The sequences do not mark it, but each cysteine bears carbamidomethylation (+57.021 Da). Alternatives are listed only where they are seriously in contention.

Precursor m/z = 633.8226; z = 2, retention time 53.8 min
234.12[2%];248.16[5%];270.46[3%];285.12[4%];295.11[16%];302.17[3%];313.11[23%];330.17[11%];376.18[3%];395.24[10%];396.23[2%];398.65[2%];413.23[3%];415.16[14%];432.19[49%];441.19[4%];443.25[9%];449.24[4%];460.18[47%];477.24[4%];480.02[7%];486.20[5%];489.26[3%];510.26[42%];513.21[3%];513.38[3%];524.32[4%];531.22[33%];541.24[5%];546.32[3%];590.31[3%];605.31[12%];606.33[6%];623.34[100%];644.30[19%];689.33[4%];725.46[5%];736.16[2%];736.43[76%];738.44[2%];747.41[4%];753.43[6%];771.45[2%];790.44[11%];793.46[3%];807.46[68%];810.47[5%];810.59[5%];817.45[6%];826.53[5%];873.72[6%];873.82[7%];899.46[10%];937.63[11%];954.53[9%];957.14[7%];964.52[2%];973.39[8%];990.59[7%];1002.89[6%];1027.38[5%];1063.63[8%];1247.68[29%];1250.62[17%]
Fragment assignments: y5+ at 623.34 | y6+ at 736.43 | y7+ at 807.46 | a4+ at 432.19 | b4+ at 460.18 | y4+ at 510.26 | b5+ at 531.22 | b3+ at 313.11 | b6+ at 644.30 | b3-H2O+ at 295.11 | y7-NH3+ at 790.44 | y8+ at 954.53 | y2+ at 248.16 | a3+ at 285.12 | b5-H2O+ at 513.21
Proposed sequence: (pyro)-QSNFAILDFTK 0.99
Modifications: cyclisation to pyroglutamate on the N-terminus; Formula: C59H87N13O18; Monoisotopic mass: 1265.6292 Da; Precursor mass error: +1.1 ppm; Share of listed intensity explained: 63%; Bond coverage: 6 of 10; Protein: Phosphoenolpyruvate carboxykinase (ATP) (pckA, A5FK68); Residues: 175-185; Species: Flavobacterium johnsoniae; Order not shown by the fragments: Q1-N3, D8-F9, T10-K11

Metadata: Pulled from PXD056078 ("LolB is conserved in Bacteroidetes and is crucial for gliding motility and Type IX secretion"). Taxonomy: Flavobacterium johnsoniae. Proteins were cut into peptides with trypsin. The spectra were recorded on timsTOF Pro.